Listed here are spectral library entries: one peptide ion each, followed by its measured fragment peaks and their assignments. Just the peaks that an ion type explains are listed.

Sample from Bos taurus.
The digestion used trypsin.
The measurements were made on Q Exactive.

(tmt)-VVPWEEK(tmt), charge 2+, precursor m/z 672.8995
230.170 (100) (whole tag)
329.238 (76) (b1)
917.492 (60) (y5)
428.307 (55) (b2)
301.243 (35) (a1)
376.275 (33) (y1)
505.319 (14) (y2)
634.360 (13) (y3)
400.313 (12) (a2)
1016.560 (12) (y6)
820.442 (9) (y4)
284.140 (6) (int PW)
102.054 (5) (imm(E))
159.091 (4) (imm(W))
413.183 (4) (int PWE)
840.478 (4) (b5)
487.308 (4) (y2-H2O)
256.145 (4) (int PW-CO)
459.246 (3) (y5++)
P(correct): 99%